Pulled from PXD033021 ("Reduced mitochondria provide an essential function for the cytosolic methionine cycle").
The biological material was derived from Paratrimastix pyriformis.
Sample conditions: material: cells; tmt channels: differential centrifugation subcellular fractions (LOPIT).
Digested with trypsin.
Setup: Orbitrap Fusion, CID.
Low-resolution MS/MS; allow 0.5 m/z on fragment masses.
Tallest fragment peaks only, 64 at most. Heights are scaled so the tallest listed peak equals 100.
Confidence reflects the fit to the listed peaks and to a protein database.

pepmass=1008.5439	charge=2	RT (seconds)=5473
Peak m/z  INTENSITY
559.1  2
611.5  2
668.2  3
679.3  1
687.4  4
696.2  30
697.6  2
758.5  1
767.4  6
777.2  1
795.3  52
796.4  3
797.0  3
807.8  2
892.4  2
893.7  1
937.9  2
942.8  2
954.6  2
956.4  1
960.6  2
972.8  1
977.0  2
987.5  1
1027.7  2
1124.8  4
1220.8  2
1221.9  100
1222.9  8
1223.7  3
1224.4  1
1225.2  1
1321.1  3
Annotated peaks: 687.4 [y4], 1124.8 [y9], 1221.9 [y10 +P], 611.5 [y10++], 559.1 [b4], 696.2 [b5 +H], 795.3 [b6 +V], 668.2 [a5], 767.4 [a6], 796.4 [b6 iso1], 1222.9 [y10 iso1]
Candidate peptides:
1. [+42.0106]-MQQEHVPPPTAAPLTK[+229.1629] 0.90
PTMs: acetylation on the N-terminus and a TMT 6/10/11-plex tag on K16; Formula: C87[13C]4H147N22[15N]O26S; Calculated monoisotopic mass: 2015.0713 Da; Error: +1.0 ppm; Intensity explained: 85%; From protein: N-acylglucosamine 2-epimerase (PAPYR_3440, A0ABQ8UMJ9); Taxon: Paratrimastix pyriformis; Precursor neutral mass: 2015.073 Da